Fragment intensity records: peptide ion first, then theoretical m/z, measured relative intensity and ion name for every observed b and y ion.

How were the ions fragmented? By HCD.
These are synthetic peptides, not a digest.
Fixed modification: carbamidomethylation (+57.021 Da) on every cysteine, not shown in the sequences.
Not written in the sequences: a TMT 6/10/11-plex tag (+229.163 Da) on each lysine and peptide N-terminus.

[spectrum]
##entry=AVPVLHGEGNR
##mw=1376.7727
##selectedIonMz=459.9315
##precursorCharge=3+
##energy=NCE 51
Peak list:
175.119, 0.14 <y1>
301.207, 0.85 <b1>
335.157, 0.01 <y6++>
346.183, 0.09 <y3>
400.276, 1.00 <b2>
475.226, 0.02 <y4>
497.328, 0.08 <b3>
532.247, 0.15 <y5>
596.397, 0.07 <b4>
669.306, 0.03 <y6>

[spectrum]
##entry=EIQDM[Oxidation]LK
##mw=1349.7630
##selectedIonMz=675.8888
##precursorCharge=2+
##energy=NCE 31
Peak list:
359.213, 0.52 <b1>
376.276, 0.33 <y1>
472.297, 0.34 <b2>
489.360, 0.13 <y2>
496.786, 0.01 <y6++>
600.355, 0.19 <b3>
636.395, 0.42 <y3>
715.382, 1.00 <b4>
751.422, 0.13 <y4>
862.418, 0.10 <b5>
879.481, 0.16 <y5>
975.502, 0.12 <b6>
992.565, 0.19 <y6>

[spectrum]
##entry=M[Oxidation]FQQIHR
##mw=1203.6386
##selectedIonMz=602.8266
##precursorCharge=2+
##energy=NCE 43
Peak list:
175.119, 1.00 <y1>
312.178, 0.09 <y2>
377.206, 0.02 <b1>
425.262, 0.03 <y3>
553.320, 0.04 <y4>
652.333, 0.03 <b3>
681.379, 0.05 <y5>
780.391, 0.04 <b4>
828.448, 0.13 <y6>